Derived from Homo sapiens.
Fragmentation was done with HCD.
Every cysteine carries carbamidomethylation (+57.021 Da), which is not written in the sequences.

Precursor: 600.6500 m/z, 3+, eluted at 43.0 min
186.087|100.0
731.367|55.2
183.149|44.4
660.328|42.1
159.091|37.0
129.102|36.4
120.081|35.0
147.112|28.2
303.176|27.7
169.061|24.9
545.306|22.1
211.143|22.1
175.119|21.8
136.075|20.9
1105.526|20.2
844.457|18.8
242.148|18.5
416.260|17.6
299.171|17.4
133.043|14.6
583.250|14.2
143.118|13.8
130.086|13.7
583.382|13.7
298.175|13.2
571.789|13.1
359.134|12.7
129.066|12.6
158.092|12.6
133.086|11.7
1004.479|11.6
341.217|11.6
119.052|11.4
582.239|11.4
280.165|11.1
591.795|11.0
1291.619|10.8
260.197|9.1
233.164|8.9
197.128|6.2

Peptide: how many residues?
Number of residues: 17.

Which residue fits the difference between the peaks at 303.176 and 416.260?
The gap comes to 113.084. The residue that fits is leucine or isoleucine (L/I), residue mass 113.084.

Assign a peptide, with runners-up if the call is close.
GQLPISVTCIADEIGAR (99%)

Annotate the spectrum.
b2 = 186.087, y7 = 731.367, int. LP-CO = 183.149, y6 = 660.328, y3 = 303.176, b2-NH3 = 169.061, y5 = 545.306, int. LP = 211.143, y1 = 175.119, y10 = 1105.526, y8 = 844.457, int. QL = 242.148, y4 = 416.260, b3 = 299.171, immonium C(cam) = 133.043, int. PIS = 298.175, int. GA = 129.066, a2 = 158.092, y9 = 1004.479, int. PIS-H2O = 280.165, y12 = 1291.619

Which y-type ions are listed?
y1, y3, y4, y5, y6, y7, y8, y9, y10 and y12.

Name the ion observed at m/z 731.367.
That peak, m/z 731.367, is y7: the last 7 residues (ADEIGAR), charge 1+.

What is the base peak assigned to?
m/z 186.087 is b2: the first 2 residues (GQ), charge 1+.

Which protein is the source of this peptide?
C-type lectin domain family 14 member A (CLEC14A, Q86T13), residues 218 to 234.